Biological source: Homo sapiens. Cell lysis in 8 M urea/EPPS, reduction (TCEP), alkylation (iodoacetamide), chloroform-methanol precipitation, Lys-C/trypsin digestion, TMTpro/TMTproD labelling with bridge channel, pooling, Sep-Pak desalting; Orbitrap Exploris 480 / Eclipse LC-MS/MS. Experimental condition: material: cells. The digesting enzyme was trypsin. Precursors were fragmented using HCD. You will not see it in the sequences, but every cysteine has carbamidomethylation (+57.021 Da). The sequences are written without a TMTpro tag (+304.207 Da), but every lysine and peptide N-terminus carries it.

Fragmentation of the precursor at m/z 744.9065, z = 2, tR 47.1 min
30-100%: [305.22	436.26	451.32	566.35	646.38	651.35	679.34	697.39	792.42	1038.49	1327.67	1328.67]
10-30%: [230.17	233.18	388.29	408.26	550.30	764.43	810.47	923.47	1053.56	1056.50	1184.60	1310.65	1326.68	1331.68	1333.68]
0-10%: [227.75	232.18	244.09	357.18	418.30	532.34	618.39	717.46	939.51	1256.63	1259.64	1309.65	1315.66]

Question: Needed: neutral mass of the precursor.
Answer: The expression (m/z − 1.00728) × 2 evaluates to 1487.798 Da.

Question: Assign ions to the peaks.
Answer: 451.32 [y1], 566.35 [y2], 697.39 [y3], 810.47 [y4], 939.51 [y5], 1053.56 [y6], 436.26 [b1], 550.30 [b2], 679.34 [b3], 792.42 [b4], 923.47 [b5], 1038.49 [b6], 408.26 [a1], 651.35 [a3], 764.43 [a4], 244.09 [internal-NE], 357.18 [internal-NEI], 305.22 [whole tag]

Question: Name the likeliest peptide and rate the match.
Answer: MNEIMDK (confident)